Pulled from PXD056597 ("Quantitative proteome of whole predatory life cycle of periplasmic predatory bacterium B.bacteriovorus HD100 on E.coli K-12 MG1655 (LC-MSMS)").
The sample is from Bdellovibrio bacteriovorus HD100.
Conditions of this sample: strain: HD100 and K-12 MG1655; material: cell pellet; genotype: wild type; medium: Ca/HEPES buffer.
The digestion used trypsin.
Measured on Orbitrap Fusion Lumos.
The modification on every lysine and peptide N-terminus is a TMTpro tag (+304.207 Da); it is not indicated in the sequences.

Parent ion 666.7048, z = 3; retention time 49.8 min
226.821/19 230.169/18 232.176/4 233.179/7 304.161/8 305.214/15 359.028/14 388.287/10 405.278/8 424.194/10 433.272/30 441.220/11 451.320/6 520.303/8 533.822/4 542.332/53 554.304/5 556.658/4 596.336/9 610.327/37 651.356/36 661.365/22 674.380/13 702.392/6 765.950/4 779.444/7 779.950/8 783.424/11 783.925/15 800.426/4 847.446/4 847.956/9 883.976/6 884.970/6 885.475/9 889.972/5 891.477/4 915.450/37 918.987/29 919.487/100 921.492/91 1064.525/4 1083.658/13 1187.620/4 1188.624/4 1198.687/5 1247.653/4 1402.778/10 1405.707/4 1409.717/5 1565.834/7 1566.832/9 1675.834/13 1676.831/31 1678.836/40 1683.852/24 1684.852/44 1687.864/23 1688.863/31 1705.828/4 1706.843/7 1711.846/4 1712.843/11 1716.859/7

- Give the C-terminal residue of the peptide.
  Arginine [R].

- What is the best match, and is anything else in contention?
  {"QYGFDKPLHER": 0.99}

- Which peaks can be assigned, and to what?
  y2 304.161, y3 441.220, y4 554.304, y5 651.356, y6 1083.658, y6++ 542.332, y7 1198.687, y9 1402.778, y10 1565.834, y10++ 783.424, b1 433.272, b2 596.336, b4 800.426, b5 915.450, b6++ 674.380, b8++ 779.444, y3-NH3 424.194, y6-NH3++ 533.822, a1 405.278, intact tag 305.214, b8++ isotope 779.950, y10++ isotope 783.925, y10 isotope 1566.832

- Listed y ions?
  y2, y3, y4, y5, y6, y7, y9 and y10.

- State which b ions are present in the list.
  b1, b2, b4, b5, b6 and b8.

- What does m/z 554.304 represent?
  The ion at m/z 554.304 is y4, corresponding to the last 4 residues (LHER), charge 1+.

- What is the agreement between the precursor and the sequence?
  Calculated m/z: 666.7066; error: -2.7 ppm.